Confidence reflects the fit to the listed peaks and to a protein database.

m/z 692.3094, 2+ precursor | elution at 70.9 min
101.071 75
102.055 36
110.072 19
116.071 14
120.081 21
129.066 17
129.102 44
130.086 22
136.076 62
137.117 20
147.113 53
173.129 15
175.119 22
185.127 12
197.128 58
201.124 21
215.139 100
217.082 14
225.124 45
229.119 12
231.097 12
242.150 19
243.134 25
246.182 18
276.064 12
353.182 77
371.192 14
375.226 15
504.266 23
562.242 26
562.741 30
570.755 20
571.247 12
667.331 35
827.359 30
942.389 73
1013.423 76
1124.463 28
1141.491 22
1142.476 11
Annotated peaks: 147.113 y1, 246.182 y2, 375.226 y3, 504.266 y4, 667.331 y5, 827.359 y6, 942.389 y7, 1013.423 y8, 1141.491 y9, 571.247 y9^2, 243.134 b2, 371.192 b3, 129.102 y1-H2O, 130.086 y1-NH3, 1124.463 y9-NH3, 562.242 y9-H2O^2, 562.741 y9-NH3^2, 225.124 b2-H2O, 353.182 b3-H2O, 102.055 a1, 215.139 a2, 201.124 internal EV-CO, 229.119 internal EV, 242.150 internal LQ, 276.064 internal N[Deamidated]C[Carbamidomethyl], 101.071 imm. Q, 136.076 imm. Y
Putative IDs:
* ELQAN[Deamidated]C[Carbamidomethyl]YEEVK - 99%
Modified residues: deamidation on N5 and carbamidomethylation on C6; Chemical formula: C58H90N14O23S; Calculated monoisotopic mass: 1382.6024 Da; Mass error: +1.3 ppm; Order taken from the database: E1-L2

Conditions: The sample was sourced from Homo sapiens. The sample: material: formalin-fixed paraffin-embedded tumor tissue; clinical group: diffuse large B-cell lymphoma; mixed: patient tumor and super-SILAC cell line standard; extract: tryptic peptides, strong anion exchange fractionation. Acquired with HCD fragmentation.